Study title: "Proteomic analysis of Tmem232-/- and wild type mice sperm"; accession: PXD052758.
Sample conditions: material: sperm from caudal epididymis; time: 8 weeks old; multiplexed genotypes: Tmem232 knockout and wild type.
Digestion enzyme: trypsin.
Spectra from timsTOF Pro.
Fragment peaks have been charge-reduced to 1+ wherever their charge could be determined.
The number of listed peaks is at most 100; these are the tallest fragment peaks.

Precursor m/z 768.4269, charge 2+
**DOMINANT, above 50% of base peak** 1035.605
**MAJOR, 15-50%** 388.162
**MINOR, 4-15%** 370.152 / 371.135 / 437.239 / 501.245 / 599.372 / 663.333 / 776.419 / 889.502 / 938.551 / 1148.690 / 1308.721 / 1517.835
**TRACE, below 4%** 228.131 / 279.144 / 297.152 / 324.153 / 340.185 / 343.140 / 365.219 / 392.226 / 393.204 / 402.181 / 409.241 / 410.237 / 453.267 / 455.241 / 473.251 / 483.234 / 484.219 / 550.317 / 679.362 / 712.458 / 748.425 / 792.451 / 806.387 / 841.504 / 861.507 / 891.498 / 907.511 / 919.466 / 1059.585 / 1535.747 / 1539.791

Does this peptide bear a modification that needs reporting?
Yes, the following: carbamidomethylation on C3.

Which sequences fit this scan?
QVC(+57.02)IPPELPELLK (prob. 99%)

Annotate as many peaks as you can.
228.131 → b2
324.153 → internal-PPE
340.185 → internal-PEL
370.152 → b3-H2O
371.135 → b3-NH3
388.162 → b3
437.239 → internal-IPPE
453.267 → internal-LPEL
473.251 → a4
483.234 → b4-H2O
484.219 → b4-NH3
501.245 → b4
599.372 → y5
663.333 → internal-PPELPE
679.362 → internal-PELPEL
712.458 → y6
806.387 → b7-H2O
841.504 → y7
919.466 → b8-H2O
938.551 → y8
1035.605 → y9
1148.690 → y10
1308.721 → y11

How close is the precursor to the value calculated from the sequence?
The mass error is -2.4 ppm, as the calculated m/z is 768.4287.